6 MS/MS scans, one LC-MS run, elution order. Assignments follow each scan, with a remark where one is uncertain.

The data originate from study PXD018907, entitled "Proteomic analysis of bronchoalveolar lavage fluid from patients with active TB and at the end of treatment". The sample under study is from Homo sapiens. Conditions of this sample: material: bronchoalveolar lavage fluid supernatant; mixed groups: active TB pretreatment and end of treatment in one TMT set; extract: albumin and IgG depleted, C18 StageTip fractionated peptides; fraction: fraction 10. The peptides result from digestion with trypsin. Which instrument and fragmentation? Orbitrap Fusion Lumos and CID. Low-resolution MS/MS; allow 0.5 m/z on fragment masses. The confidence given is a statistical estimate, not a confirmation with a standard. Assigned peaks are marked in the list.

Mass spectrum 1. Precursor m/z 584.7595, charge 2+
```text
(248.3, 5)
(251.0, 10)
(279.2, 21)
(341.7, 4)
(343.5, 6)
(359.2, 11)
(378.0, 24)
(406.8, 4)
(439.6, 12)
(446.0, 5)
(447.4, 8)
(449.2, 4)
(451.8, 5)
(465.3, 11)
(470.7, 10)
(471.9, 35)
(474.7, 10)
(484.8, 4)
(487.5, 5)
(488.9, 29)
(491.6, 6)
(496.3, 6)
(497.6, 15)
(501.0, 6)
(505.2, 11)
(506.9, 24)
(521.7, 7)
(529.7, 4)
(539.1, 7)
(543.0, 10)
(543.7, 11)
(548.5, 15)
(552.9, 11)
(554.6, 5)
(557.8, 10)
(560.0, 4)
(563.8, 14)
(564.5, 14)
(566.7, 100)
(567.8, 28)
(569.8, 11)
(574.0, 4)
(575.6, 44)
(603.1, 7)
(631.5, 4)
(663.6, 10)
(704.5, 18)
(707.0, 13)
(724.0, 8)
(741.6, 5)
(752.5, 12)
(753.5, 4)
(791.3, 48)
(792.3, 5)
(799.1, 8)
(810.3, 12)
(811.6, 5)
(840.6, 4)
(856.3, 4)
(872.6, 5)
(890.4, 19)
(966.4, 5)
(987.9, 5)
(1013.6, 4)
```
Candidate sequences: unassigned
Observed mass: 1167.504 Da

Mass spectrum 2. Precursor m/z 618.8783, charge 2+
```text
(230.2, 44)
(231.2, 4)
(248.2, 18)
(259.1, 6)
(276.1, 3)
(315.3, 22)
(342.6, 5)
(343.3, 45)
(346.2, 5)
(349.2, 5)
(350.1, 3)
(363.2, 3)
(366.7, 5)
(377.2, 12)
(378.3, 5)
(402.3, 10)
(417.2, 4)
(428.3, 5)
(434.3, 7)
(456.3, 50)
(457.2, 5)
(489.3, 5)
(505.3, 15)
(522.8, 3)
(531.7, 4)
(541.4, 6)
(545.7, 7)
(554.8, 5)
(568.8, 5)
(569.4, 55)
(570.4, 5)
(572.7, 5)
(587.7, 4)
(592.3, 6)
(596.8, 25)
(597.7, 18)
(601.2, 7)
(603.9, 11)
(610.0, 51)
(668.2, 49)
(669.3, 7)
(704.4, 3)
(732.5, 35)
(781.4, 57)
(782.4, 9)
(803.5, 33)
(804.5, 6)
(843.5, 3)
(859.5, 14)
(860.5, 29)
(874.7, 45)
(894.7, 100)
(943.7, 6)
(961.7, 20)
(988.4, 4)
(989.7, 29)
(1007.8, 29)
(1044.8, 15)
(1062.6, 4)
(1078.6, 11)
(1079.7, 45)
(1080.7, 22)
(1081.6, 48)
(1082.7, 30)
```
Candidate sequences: unknown
Observed mass: 1235.742 Da

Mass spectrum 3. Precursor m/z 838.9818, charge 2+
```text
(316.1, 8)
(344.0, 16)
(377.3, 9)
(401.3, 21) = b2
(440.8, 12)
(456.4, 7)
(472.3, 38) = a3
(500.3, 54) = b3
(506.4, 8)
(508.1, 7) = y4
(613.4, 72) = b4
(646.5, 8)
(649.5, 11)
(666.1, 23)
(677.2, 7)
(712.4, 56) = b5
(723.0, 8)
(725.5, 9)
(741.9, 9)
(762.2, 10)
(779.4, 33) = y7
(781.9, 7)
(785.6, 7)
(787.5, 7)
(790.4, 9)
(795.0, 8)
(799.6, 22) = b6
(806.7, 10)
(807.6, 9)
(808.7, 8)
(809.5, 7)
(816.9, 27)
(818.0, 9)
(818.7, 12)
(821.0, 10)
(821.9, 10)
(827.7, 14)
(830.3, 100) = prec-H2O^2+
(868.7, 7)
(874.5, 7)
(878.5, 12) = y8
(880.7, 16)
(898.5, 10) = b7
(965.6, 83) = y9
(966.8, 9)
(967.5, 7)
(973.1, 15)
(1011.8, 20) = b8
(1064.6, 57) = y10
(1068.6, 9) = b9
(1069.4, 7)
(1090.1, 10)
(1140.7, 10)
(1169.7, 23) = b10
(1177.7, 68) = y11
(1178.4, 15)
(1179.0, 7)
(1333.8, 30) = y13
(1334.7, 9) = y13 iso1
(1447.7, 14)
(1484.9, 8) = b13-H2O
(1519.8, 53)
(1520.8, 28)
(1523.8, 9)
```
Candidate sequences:
- (tmt)-NGVLVSVLGTTTMR - 0.99
Modifications: a TMT 6/10/11-plex tag on the N-terminus | Calculated mass: 1675.9494 Da | Bonds covered: 10 of 13 | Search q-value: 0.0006 | Observed mass: 1675.949 Da

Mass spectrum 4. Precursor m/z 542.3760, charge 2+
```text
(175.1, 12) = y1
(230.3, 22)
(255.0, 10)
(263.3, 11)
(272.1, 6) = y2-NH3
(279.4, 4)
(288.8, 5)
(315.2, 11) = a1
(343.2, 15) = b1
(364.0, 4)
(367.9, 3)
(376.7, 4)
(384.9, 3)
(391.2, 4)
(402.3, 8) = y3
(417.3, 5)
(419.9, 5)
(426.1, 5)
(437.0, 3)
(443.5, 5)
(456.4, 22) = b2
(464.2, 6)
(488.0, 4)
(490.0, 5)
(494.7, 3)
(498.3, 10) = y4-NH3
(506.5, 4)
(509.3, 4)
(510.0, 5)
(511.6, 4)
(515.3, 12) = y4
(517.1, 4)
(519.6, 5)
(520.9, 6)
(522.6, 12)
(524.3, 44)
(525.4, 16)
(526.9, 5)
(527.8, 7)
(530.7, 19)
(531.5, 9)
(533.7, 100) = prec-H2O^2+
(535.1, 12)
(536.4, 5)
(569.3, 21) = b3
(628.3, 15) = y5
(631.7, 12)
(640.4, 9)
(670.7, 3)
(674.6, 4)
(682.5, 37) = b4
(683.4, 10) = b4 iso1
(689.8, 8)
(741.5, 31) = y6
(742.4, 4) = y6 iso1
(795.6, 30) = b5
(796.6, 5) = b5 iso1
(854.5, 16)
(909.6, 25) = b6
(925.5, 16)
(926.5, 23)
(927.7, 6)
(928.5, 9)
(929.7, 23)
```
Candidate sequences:
- (tmt)-LLLLLNR - 0.45
- (tmt)-ILLLLNR - 0.45
- anything else - 0.10
Observed mass: 1082.737 Da

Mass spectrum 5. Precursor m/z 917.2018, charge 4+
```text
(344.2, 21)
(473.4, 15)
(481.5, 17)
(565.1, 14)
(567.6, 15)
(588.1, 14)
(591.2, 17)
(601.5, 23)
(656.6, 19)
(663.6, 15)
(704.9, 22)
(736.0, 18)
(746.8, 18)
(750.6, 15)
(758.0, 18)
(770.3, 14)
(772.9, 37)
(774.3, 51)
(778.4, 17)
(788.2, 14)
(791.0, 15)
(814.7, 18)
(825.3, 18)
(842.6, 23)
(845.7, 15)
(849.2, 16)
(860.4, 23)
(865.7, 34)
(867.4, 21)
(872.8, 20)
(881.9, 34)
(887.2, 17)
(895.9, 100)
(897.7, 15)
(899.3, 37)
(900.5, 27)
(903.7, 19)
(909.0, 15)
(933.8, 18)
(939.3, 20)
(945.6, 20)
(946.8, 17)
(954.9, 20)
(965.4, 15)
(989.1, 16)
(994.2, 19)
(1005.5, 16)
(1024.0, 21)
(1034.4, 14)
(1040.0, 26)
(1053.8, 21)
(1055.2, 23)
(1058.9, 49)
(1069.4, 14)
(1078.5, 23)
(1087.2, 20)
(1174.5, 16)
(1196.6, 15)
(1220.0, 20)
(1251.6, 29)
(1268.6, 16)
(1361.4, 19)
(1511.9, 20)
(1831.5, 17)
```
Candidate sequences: no reliable match
Observed mass: 3664.778 Da

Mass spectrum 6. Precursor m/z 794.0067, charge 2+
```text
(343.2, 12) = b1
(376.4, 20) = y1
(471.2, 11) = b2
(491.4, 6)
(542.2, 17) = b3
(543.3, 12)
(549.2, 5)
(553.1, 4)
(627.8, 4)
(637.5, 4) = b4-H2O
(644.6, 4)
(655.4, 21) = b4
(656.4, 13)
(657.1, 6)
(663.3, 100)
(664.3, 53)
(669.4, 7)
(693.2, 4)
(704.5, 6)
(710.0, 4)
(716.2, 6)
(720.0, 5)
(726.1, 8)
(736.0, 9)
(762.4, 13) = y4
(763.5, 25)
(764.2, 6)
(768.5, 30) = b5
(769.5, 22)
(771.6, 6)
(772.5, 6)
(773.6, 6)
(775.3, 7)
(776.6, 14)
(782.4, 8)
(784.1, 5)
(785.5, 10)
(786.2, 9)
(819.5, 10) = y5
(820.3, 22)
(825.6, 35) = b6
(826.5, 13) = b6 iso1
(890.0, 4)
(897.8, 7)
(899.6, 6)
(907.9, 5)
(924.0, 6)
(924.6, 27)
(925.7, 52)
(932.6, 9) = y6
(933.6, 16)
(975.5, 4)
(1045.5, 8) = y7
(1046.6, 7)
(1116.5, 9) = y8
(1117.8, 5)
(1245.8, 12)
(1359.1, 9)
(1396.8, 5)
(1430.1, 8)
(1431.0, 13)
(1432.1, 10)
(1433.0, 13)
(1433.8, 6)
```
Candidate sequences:
- (tmt)-IQALLGC(cam)LLK(tmt) - 0.95
Modifications: a TMT 6/10/11-plex tag on the N-terminus, carbamidomethylation on C7 and a TMT 6/10/11-plex tag on K10 | Calculated mass: 1585.9995 Da | Bonds covered: 7 of 9 | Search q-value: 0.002 | Observed mass: 1585.999 Da